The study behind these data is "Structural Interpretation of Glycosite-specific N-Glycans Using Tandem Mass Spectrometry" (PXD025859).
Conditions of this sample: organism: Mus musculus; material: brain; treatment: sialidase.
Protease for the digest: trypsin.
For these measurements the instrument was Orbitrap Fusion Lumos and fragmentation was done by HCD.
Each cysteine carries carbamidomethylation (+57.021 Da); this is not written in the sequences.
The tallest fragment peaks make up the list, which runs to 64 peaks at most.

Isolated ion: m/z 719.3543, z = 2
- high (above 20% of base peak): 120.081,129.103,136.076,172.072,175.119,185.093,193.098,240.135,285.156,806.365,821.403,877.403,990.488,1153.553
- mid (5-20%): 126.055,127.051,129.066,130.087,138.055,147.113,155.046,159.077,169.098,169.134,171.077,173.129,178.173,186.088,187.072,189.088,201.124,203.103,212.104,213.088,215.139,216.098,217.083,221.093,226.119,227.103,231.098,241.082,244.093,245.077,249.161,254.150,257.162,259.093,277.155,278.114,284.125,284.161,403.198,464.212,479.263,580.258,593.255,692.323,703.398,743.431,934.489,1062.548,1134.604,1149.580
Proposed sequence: GNLYIANVESSDR, 99%
Mods: none | Formula: C60H96N18O23 | Calculated mass: 1436.6896 Da | Error: +3.1 ppm | Share of listed intensity explained: 45% | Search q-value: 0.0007 | Protein's organism: Mus musculus | Measured neutral mass: 1436.694 Da | Residues whose order the peaks leave open: G1-N2, S10-D12
Interpreted peaks: imm(Y) 136.076; b_2-NH3 155.046; b_2 172.072; y_1 175.119; int(AN) 186.088; int(ES-CO) 189.088; int(ES) 217.083; int(LY-CO) 249.161; a_3 257.162; int(LY) 277.155; b_3 285.156; y_4 464.212; y_5 593.255; y_6 692.323; y_7 806.365; y_8 877.403; y_9 990.488; y_10 1153.553